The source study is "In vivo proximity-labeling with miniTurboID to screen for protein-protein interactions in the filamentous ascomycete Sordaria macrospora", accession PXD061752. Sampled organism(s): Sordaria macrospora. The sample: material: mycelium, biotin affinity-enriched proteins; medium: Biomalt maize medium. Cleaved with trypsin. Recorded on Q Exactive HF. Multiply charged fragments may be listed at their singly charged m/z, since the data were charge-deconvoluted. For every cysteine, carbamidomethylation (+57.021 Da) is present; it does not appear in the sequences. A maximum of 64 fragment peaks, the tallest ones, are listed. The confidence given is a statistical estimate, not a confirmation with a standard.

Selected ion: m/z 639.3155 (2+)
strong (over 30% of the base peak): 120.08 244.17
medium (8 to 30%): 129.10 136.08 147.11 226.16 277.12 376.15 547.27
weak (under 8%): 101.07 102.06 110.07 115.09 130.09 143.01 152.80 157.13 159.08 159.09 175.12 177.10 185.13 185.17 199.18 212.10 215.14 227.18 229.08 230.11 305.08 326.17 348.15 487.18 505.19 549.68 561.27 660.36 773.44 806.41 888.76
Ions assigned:
mz,ion
147.11,y1
244.17,y2
547.27,y5
660.36,y6
773.44,y7
229.08,b2
376.15,b3
505.19,b4
129.10,y1-H2O
130.09,y1-NH3
226.16,y2-H2O
487.18,b4-H2O
348.15,a3
199.18,int. LI-CO
215.14,int. IT
227.18,int. LI
277.12,int. FE
102.06,imm. E
120.08,imm. F
First choice: [Formyl]-EAFELITSDPK
Confidence in the match: fairly confident
Mods: formylation on the N-terminus
Elemental formula: C57H88N12O21
Matched intensity: 81%
Bond coverage: 7 of 10
From protein: Succinate--CoA ligase [ADP-forming] subunit beta, mitochondrial (SMACR_00014, A0A8S8ZFW9)
Protein positions: 343-353
Organism: Sordaria macrospora
Neutral mass: 1276.616 Da
Residues whose order the peaks leave open: E1-A2, T7-D9